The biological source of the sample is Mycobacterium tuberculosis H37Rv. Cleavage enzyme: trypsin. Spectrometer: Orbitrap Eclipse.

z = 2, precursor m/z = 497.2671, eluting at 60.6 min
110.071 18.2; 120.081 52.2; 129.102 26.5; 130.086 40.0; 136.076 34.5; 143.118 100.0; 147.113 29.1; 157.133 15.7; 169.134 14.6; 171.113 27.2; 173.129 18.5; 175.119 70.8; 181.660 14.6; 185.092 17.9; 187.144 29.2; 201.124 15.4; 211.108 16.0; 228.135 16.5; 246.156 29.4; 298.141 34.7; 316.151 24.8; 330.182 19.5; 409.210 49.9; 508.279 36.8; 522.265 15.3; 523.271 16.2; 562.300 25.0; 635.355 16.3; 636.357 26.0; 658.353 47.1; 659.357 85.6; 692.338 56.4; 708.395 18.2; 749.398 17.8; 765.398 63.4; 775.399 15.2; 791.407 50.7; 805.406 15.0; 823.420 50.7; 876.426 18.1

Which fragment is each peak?
147.11 [y1 +K], 409.21 [y3 +FD], 508.28 [y4 +V], 708.40 [y6 +TV], 823.42 [y7 +D], 171.11 [b2 +AV], 129.10 [y1-18], 130.09 [y1-17], 805.41 [y7-18], 143.12 [a2], 298.14 [int(VDT-18)], 316.15 [int(VDT)], 120.08 [imm. F]

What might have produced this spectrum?
AVDTVVFDK (prob. 99%)

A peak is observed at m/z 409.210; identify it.
m/z 409.210 represents y3, namely the last 3 residues (FDK), charge 1+.

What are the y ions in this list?
y1, y3, y4, y6 and y7.

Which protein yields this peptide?
Copper-exporting P-type ATPase (ctpA, P9WPU1), residues 436 to 444.

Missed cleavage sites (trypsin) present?
No site was missed.